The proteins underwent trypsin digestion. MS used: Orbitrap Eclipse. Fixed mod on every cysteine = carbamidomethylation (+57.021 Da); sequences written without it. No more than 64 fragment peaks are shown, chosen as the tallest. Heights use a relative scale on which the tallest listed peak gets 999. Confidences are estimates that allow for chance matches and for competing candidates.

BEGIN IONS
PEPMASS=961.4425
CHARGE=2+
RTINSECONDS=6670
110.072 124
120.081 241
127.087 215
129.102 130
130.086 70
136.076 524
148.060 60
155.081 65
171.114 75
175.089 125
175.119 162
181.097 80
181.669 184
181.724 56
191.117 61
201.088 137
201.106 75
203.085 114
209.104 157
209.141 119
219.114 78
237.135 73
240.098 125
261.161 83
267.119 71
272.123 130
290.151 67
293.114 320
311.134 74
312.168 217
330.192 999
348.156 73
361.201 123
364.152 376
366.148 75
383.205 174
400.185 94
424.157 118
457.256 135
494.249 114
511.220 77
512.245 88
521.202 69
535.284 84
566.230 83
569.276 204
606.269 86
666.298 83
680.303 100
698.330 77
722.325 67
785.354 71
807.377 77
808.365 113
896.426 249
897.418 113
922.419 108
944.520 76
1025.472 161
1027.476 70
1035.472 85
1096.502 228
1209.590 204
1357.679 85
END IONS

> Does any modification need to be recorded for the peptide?
Nope.

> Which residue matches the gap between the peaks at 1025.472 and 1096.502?
The gap is 71.030, which matches alanine (A), residue mass 71.037.

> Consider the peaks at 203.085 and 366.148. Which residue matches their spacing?
The separation is 163.063, consistent with tyrosine (Y) at residue mass 163.063.

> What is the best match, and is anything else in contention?
AMYEAFLAEAQQGEAHVG
Assignment confidence: 99%

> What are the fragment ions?
imm Y = 136.076, internal YEA = 364.152, y9 = 896.426, imm F = 120.081, y11 = 1096.502, y3 = 312.168, y12 = 1209.590, y6 = 569.276, y4 = 383.205, y10 = 1025.472, internal AEA = 272.123, a2 = 175.089, imm H = 110.072, internal MYE = 424.157, b2 = 203.085, b7-H2O = 808.365, b8 = 897.418, y7-NH3 = 680.303, internal AEAQ = 400.185, y5 = 512.245, b5 = 566.230, internal YEAF = 511.220, y8-H2O = 807.377, b3 = 366.148, internal EAF = 348.156

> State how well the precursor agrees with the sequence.
From the calculated m/z, 961.4411, an error of +1.5 ppm follows.

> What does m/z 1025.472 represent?
The ion y10 gives the peak at m/z 1025.472; it corresponds to the last 10 residues (EAQQGEAHVG), charge 1+.

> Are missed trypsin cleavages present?
None present.